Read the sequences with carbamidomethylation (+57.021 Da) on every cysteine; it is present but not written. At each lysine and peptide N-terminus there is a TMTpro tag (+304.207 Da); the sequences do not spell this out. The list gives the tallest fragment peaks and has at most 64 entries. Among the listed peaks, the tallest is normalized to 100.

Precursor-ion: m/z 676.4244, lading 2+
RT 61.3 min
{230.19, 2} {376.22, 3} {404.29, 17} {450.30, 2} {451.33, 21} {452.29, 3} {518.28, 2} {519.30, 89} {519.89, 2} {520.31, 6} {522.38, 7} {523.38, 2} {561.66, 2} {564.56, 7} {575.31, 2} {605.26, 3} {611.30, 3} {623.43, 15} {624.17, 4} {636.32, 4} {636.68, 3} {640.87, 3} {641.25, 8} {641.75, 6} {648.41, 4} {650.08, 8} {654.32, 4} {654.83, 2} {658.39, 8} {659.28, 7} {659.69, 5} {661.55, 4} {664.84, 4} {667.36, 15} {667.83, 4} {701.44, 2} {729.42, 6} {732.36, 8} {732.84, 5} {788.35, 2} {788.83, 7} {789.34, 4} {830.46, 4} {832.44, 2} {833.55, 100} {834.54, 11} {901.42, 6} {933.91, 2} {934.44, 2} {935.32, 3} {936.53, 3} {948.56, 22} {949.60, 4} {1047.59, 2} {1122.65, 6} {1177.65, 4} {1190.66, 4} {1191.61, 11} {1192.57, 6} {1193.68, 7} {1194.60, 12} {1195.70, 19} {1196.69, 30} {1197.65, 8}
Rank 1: VDPITAK
Assignment confidence: 98%
Next best: none
Modifications: only the fixed ones | Theoretical neutral mass: 1350.8368 Da | Matched intensity: 56% | Protein match: 2',3'-cyclic-nucleotide 2'-phosphodiesterase (KY5_1974, A0A291Q5V7) | Location: 119-125
Peak annotations:
  451.33 y1
  522.38 y2
  623.43 y3
  833.55 y5
  948.56 y6
  404.29 b1
  519.30 b2
  729.42 b4
  830.46 b5
  901.42 b6
  376.22 a1
  667.36 precursor-H2O++
  452.29 y1 isotope
  523.38 y2 isotope
  834.54 y5 isotope
  949.60 y6 isotope

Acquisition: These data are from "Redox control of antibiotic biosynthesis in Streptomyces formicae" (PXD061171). Taxonomy: Streptomyces formicae. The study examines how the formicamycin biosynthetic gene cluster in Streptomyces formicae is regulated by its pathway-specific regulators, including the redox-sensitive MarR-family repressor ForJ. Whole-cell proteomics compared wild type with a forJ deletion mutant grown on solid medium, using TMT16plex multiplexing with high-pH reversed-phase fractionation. Experimental condition: material: whole-cell biomass; medium: SFM agar; time: 5 days growth. Proteins were digested with trypsin. For these measurements the instrument was Orbitrap Eclipse and fragmentation was done by CID. Low-resolution MS/MS; allow 0.5 m/z on fragment masses.